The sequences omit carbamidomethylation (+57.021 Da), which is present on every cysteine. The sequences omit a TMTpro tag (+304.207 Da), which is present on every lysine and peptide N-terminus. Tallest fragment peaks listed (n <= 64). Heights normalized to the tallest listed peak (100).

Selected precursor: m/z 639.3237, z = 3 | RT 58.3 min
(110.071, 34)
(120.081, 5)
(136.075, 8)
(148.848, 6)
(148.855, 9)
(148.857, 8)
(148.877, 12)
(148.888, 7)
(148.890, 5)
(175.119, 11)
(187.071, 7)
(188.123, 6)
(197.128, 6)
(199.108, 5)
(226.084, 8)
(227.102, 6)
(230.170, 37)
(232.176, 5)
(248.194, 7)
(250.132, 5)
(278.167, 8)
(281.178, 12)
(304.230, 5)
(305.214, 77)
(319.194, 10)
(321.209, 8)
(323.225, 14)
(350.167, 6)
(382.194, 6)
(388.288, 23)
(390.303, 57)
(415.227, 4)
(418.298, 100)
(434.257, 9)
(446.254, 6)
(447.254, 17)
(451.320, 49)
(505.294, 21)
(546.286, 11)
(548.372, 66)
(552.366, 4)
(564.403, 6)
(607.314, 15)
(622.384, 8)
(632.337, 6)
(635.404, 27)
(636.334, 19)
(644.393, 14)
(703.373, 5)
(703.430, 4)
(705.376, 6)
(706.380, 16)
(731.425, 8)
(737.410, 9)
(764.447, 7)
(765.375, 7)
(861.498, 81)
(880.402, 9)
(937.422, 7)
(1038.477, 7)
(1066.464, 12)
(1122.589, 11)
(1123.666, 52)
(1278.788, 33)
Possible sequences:
* EAMEDGEIDGNK	90%
Modifications: only the fixed ones; Formula: C67[13C]14H132N16[15N]4O30S; Calculated mass: 1914.9490 Da; Precursor error: +0.1 ppm; Share of listed intensity explained: 22%; Bond coverage: 10 of 11; From protein: Nucleolin (Ncl, P09405); Observed mass: 1914.949 Da; Stretches of unproven order: G10-N11
Assigned peaks:
- intact tag, 305.214
- b1, 434.257
- y1, 451.320
- b2, 505.294
- y3, 622.384
- b3, 636.334
- y4, 737.410
- b4, 765.375
- b5, 880.402
- b6, 937.422
- a7, 1038.477
- b7, 1066.464

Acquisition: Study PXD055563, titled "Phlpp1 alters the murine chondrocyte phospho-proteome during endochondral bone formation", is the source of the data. The sample was prepared from Mus musculus. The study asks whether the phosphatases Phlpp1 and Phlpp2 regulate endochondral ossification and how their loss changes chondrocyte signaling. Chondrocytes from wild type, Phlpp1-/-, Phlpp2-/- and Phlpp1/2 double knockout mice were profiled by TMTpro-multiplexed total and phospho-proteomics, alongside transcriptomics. Recorded for this sample: material: chondrocytes; extract: total protein (unenriched); fraction: 08. Protease used: trypsin. Mass spectrometer used: Orbitrap Fusion Lumos.